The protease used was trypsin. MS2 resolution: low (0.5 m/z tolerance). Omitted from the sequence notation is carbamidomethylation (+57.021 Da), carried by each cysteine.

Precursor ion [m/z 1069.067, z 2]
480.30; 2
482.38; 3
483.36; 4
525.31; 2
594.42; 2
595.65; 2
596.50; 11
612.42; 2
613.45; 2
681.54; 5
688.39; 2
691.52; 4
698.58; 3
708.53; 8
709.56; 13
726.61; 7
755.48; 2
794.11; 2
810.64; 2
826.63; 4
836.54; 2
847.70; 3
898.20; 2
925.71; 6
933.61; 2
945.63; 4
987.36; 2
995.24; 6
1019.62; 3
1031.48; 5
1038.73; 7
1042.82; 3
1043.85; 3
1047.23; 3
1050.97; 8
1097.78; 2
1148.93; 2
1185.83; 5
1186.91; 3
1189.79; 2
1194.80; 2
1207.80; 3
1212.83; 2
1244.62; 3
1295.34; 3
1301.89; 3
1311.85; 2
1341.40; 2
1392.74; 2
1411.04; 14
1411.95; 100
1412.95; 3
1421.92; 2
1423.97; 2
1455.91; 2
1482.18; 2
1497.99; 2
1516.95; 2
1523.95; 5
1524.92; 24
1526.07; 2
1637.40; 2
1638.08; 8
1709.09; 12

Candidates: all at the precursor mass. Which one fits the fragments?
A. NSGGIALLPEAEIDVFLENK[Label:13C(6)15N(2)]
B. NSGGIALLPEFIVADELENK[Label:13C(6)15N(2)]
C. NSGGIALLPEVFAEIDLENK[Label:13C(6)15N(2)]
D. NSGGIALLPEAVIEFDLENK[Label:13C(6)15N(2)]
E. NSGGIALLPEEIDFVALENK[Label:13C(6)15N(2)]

B (NSGGIALLPEFIVADELENK[Label:13C(6)15N(2)]). Counting the matched b and y ions gives 7 for A, 14 for B, 7 for C, 7 for D and 9 for E.

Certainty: confident
What each peak is:
1411.95	y12
1524.92	y13
709.56	b8-NH3
1709.09	y15
596.50	b7-NH3
708.53	b8-H2O
1638.08	y14
726.61	b8
1038.73	y9
925.71	y8
1185.83	y10
826.63	y7
483.36	b6-NH3
698.58	a8
1186.91	y10 M+1
1412.95	y12 M+1
482.38	b6-H2O
1526.07	y13 M+1
1212.83	b12
1311.85	b13
1194.80	b12-H2O
1497.99	b15